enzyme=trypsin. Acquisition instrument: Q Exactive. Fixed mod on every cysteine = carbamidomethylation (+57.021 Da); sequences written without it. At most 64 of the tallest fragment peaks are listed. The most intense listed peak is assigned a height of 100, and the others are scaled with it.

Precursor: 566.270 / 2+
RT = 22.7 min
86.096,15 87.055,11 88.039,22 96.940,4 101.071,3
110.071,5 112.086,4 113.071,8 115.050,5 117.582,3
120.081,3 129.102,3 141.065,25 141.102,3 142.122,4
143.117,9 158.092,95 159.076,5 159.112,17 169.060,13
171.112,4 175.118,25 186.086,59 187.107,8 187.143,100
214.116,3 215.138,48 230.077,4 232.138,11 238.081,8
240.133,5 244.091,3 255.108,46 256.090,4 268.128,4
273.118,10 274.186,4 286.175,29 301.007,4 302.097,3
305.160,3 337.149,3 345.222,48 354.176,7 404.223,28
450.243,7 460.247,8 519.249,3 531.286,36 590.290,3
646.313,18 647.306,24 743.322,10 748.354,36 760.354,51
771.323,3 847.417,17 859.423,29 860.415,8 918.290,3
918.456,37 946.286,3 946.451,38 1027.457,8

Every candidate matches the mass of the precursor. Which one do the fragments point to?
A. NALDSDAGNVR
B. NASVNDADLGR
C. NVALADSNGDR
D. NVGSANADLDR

Pick B, NASVNDADLGR.

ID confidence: 0.99
Peaks accounted for:
175.12,y1
232.14,y2
345.22,y3
460.25,y4
531.29,y5
646.31,y6
760.35,y7
859.42,y8
946.45,y9
186.09,b2
273.12,b3
743.32,y7-NH3
169.06,b2-NH3
255.11,b3-H2O
256.09,b3-NH3
354.18,b4-H2O
87.06,a1
158.09,a2
141.07,internal AS-H2O
143.12,internal LG-CO
159.08,internal AS
159.11,internal SV-CO
171.11,internal LG
187.11,internal SV
214.12,internal VN
230.08,internal ND
302.10,internal DAD
86.10,immonium L/I
88.04,immonium D
112.09,immonium R-NH3
Another precursor seems to contribute: TIAVTGADGTAR [z=2] - b2 215.14, b3 286.18, y4 404.22, y5 519.25, y6 590.29, y7 647.31, y8 748.35, y9 847.42, y10 918.46